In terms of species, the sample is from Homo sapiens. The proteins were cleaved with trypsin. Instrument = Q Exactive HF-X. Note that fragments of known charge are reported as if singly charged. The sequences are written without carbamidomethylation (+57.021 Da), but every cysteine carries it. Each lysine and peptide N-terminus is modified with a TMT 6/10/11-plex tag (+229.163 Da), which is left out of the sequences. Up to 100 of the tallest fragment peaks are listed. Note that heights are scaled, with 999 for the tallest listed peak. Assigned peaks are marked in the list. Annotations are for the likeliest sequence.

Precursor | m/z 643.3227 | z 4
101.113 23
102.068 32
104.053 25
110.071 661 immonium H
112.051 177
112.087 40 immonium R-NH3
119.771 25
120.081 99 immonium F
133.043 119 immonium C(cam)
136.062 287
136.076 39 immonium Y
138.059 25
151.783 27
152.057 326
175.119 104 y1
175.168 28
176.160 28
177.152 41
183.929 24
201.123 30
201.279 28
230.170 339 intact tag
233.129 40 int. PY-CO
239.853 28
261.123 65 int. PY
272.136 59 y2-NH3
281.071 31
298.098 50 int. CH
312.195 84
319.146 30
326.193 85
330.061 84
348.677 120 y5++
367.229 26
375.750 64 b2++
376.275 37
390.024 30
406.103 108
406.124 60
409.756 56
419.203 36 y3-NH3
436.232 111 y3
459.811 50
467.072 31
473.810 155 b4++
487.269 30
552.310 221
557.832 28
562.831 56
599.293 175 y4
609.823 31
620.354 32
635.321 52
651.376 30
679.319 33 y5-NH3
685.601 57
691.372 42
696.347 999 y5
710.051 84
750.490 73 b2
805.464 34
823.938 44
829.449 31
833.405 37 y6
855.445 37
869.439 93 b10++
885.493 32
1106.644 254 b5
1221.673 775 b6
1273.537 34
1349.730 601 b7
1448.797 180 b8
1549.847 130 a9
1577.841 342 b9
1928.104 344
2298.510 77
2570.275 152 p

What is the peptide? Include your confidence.
YKPVCN(deam)QVECHPYFNR
Estimated confidence: 95%
Not ruled out: -

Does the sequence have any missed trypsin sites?
No missed sites.

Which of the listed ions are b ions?
b2, b4, b5, b6, b7, b8, b9 and b10.

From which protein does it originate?
Aldo-keto reductase family 1 member C3 (AKR1C3, P42330), residues 184 to 199.

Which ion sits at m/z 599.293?
You are looking at y4 at m/z 599.293, which corresponds to the last 4 residues (YFNR), charge 1+.